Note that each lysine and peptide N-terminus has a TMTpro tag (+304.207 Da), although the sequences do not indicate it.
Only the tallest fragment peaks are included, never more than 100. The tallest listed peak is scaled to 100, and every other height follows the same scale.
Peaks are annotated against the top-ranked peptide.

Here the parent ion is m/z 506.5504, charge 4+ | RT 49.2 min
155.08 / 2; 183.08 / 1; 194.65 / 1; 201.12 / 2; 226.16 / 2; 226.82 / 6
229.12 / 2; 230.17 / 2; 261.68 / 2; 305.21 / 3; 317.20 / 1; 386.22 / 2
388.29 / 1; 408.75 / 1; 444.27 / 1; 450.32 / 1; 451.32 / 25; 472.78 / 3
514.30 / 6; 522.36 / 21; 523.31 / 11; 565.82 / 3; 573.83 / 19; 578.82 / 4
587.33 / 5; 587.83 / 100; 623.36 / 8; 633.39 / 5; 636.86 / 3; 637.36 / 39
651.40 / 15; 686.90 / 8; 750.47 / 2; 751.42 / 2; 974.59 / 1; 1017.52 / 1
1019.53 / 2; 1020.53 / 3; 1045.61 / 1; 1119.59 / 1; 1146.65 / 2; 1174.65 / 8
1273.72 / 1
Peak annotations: b8²⁺ at 587.83; b9²⁺ at 637.36; y1 at 451.32; y2 at 522.36; y3 at 651.40; b7²⁺ at 523.31; b10²⁺ at 686.90; b8 at 1174.65; b7-H2O²⁺ at 514.30; y3-H2O at 633.39; b8-H2O²⁺ at 578.82; b6²⁺ at 472.78; tag ion at 305.21; a8 at 1146.65; y2²⁺ at 261.68; internal-EV at 229.12; internal-EV-CO at 201.12; y1²⁺ at 226.16; y4 at 750.47; b11²⁺ at 751.42; b5²⁺ at 444.27; b9 at 1273.72; b4²⁺ at 408.75; b7 at 1045.61; y3-H2O²⁺ at 317.20
Proposed sequence: RIQNAGTEVVEAK
Match probability: 99%
Modified residues: only the fixed ones
Formula: C75[13C]14H153N21[15N]4O27
Monoisotopic mass: 2022.1719 Da
Precursor mass error: +0.3 ppm
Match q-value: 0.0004
Precursor neutral mass: 2022.172 Da

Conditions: The peptides result from digestion with trypsin. The data come from Orbitrap Fusion Lumos.